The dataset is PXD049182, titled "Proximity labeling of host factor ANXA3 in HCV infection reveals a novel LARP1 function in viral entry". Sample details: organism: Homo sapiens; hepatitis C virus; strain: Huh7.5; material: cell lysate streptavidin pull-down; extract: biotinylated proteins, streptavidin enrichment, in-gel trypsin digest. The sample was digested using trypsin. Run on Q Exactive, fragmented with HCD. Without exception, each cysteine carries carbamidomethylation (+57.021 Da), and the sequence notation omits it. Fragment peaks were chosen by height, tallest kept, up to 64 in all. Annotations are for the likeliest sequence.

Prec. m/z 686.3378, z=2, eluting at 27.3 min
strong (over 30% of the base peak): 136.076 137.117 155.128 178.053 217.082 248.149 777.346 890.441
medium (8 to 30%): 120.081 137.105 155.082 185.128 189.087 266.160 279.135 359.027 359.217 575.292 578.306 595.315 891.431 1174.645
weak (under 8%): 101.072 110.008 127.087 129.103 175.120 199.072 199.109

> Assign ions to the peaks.
imm F 120.081; y1-H2O 137.117; y1 155.128; a2 189.087; b2-H2O 199.072; b2 217.082; int(EK[Label:13C(6)15N(2)]-H2O) 248.149; int(EK[Label:13C(6)15N(2)]) 266.160; y3 359.217; y5 575.292; y10++ 578.306; b5 595.315; y7 777.346; y8 890.441

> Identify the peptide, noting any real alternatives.
  SEEK[Label:13C(6)15N(2)]ISDSEGFK[Label:13C(6)15N(2)] [0.99]

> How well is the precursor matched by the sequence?
Against the calculated m/z of 686.3341, the error is +5.4 ppm.